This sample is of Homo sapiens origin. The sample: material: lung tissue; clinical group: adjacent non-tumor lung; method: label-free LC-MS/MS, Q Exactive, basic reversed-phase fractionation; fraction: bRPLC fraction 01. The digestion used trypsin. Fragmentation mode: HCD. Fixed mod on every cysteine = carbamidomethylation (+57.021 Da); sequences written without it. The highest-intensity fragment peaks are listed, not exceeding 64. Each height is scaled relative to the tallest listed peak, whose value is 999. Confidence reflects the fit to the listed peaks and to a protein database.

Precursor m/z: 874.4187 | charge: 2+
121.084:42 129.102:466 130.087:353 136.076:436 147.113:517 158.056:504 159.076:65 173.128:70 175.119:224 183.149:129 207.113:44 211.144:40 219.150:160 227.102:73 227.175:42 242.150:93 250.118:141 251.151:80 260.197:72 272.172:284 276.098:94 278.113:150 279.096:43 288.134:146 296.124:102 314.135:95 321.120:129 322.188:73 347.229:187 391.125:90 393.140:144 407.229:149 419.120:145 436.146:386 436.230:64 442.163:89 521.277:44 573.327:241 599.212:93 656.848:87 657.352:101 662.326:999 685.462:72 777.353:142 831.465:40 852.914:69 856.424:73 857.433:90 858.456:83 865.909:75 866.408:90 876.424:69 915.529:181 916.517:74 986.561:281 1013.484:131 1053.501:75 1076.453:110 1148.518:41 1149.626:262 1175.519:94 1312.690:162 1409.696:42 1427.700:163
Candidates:
1. (+43.01)-NYDYYASRVPESIK: 99%
PTMs: carbamylation on the N-terminus
Elemental formula: C78H114N20O26
Theoretical neutral mass: 1746.8213 Da
Precursor mass error: +0.9 ppm
Share of listed intensity explained: 57%
Cleavages seen: 11 of 13
Taxon: Homo sapiens
Measured neutral mass: 1746.823 Da
Fragment assignments:
  147.113 y1
  158.056 b1
  129.102 y1-H2O
  136.076 Y immonium
  436.146 b3
  130.087 y1-NH3
  986.561 y9
  1149.626 y10
  573.327 y5
  347.229 y3
  915.529 y8
  1427.700 y12
  1312.690 y11
  419.120 b3-NH3
  321.120 b2
  1076.453 b8
  296.124 int(PES-H2O)
  657.352 y11 2+ 13C
  314.135 int(PES)
  1175.519 b9
  599.212 b4
  866.408 p-NH3 2+ 13C
  442.163 int(YDY)
  656.848 y11 2+
  865.909 p-NH3 2+
  227.102 int(PE)
  260.197 y2
  159.076 int(AS)
  279.096 int(YD)
  1409.696 y12-H2O